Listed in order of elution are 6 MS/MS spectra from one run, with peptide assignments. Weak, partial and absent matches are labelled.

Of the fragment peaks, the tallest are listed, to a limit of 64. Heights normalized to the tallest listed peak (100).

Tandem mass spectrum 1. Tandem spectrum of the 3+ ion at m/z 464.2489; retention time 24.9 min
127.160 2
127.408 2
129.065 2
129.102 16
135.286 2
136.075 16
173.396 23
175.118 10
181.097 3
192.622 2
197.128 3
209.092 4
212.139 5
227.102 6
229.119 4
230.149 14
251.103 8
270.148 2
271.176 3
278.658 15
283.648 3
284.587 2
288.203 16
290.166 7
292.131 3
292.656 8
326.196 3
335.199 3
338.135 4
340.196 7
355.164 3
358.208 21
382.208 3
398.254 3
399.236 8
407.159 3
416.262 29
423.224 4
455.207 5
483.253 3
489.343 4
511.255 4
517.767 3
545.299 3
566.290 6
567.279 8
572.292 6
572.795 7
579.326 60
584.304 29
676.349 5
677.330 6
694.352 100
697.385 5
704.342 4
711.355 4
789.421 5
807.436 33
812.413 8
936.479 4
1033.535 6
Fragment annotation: imm. Y (136.075), y1 (175.118), internal PE-H2O (209.092), b2-H2O (212.139), internal PE (227.102), internal ID (229.119), b2 (230.149), y2-NH3 (271.176), b5-H2O^2 (283.648), y2 (288.203), y4^2 (290.166), internal YQ (292.131), b5^2 (292.656), b3-H2O (340.196), internal QPE (355.164), b3 (358.208), y3-H2O (398.254), y3-NH3 (399.236), internal DYQ (407.159), y3 (416.262), internal KQPE (483.253), b5-H2O (566.290), b5-NH3 (567.279), y9-H2O^2 (572.292), y9-H2O^2 13C (572.795), y4 (579.326), b5 (584.304), y5-NH3 (677.330), y5 (694.352), b6 (697.385), y6-H2O (789.421), y6 (807.436), b7 (812.413), y7 (936.479), y8 (1033.535)
Likeliest peptide: TKQPEIDYQLR, confident
Calculated mass: 1389.7252 Da
Bonds covered: 9 of 10
Protein: Uncharacterized protein (FEAC_18960, A0A0D8FVY4)

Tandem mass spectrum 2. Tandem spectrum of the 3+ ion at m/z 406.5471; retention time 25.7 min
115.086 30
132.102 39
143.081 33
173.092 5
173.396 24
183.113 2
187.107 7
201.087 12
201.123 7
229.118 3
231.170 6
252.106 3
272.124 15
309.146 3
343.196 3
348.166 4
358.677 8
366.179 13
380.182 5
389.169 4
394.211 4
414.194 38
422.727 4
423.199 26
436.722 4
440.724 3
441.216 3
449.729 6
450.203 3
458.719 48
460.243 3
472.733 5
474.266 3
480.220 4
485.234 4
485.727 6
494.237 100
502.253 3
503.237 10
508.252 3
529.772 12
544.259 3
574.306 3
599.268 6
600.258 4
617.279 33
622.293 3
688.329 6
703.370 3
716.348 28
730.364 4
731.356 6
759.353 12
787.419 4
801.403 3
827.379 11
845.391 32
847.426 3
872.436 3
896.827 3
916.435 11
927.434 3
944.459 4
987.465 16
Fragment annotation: a2 (115.086), y1 (132.102), b2 (143.081), internal AE-CO (173.092), internal AE (201.087), internal EV-CO (201.123), internal EV (229.118), y2 (231.170), b3 (272.124), internal HLD (366.179), b7^2 (380.182), internal NHH (389.169), b8^2 (436.722), internal EVNH (480.220), b5 (485.234), b9-NH3^2 (485.727), b9^2 (494.237), internal NHHL (502.253), internal HHLD (503.237), y9-NH3^2 (529.772), b6 (622.293), a7 (731.356), b7 (759.353), b8 (872.436), b9 (987.465)
Likeliest peptide: AAEVNHHLDVL, confident
Calculated mass: 1216.6200 Da
Bonds covered: 8 of 10
Protein: Superoxide dismutase [Ni] (sodN, A0A0D8FWJ3)

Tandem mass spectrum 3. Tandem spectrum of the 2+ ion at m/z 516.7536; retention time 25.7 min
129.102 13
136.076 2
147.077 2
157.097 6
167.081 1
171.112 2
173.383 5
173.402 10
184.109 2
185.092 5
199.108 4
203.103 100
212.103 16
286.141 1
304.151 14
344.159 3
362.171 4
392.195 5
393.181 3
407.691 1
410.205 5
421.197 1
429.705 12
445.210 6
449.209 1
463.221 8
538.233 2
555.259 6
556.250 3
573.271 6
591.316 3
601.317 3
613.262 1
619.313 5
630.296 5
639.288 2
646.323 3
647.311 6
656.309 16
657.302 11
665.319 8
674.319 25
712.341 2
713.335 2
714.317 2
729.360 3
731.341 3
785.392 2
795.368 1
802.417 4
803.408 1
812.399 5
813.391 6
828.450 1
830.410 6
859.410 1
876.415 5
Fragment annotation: a2 (129.102), imm. Y (136.076), b2 (157.097), internal PT-CO (171.112), internal PN-CO (184.109), y2-H2O (185.092), internal PT (199.108), y2 (203.103), internal PN (212.103), y3-H2O (286.141), y3 (304.151), internal PTY (362.171), internal PNPT (410.205), y4-H2O (449.209), internal PTYT (463.221), internal PNPTY (573.271), y6-H2O (647.311), y6 (665.319), internal PNPTYT (674.319), b7-NH3 (712.341), b7 (729.360), a8 (802.417), b8-H2O (812.399), b8-NH3 (813.391), b8 (830.410), y8 (876.415)
Likeliest peptide: GVPNPTYTPS, leaning

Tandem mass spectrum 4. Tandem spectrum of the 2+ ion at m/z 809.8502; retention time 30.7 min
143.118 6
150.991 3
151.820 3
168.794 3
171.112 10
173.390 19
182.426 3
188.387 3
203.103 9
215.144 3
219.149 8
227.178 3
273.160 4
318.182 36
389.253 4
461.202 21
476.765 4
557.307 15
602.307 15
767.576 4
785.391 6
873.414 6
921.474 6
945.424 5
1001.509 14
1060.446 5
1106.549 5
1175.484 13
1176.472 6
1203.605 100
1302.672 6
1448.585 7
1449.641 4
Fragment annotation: a2 (143.118), b2 (171.112), y5 (557.307), y8 (785.391), y9 (945.424), y10 (1060.446), y11 (1175.484), y13 (1448.585)
Likeliest peptide: AVSWDDC(+57.02)GGNPGDRL, fairly confident
Calculated mass: 1617.6842 Da
Bonds covered: 6 of 14
Protein: Isocitrate dehydrogenase [NADP] (icd2, A0A0D8FUQ2)

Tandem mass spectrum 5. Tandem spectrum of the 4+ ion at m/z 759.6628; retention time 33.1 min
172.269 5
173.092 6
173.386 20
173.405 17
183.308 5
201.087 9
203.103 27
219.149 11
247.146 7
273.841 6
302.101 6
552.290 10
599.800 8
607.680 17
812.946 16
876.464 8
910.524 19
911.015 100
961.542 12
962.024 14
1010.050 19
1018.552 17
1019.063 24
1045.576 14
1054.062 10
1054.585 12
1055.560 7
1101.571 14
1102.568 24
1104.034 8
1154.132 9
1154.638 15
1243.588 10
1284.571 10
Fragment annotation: a2 (173.092), b2 (201.087), y16^3 (607.680), y14^2 (812.946), y16^2 (911.015), y17^2 (961.542), y18-NH3^2 (1010.050), y18^2 (1018.552), y18^2 13C (1019.063), y19-NH3^2 (1045.576), y19^2 (1054.062), y21^2 (1154.132), y21^2 13C (1154.638)
Likeliest peptide: AELNTSLSLANTPVYSNN(+0.98)NKTVTITLKK, doubtful; or AELNTSLSLANTPVYSNNN(+0.98)KTVTITLKK, doubtful; or AELNTSLSLANTPVYSN(+0.98)NNKTVTITLKK, doubtful
The doubt is over which residue is modified.

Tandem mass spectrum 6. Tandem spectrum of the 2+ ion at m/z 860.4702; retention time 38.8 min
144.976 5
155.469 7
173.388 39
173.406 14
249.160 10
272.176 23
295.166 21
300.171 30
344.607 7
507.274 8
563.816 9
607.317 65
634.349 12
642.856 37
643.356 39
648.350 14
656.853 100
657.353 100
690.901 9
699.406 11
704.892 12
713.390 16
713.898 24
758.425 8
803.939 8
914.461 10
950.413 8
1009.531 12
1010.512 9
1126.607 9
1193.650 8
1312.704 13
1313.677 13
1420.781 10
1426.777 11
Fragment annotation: a2 (272.176), y2 (295.166), b2 (300.171), b11^2 (607.317), b12-NH3^2 (648.350), b12^2 (656.853), b12^2 13C (657.353), b13-NH3^2 (704.892), b13^2 (713.390), b13^2 13C (713.898), y9 (1009.531), y11 (1193.650), b12 (1312.704), y13 (1420.781)
Likeliest peptide: WLVQALHGHGNVIYL, fairly confident
Calculated mass: 1718.9257 Da
Bonds covered: 6 of 14
Protein: Periplasmic binding protein domain-containing protein (FEAC_28220, A0A0D8FQN3)

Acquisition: The material is from Ferrimicrobium acidiphilum DSM 19497. Sample details: run type: fraction series; strain: DSM 19497; material: cells; fraction: basic reverse phase fraction 05. The sample was digested using trypsin. Precursors were fragmented using HCD; instrument: Orbitrap Fusion.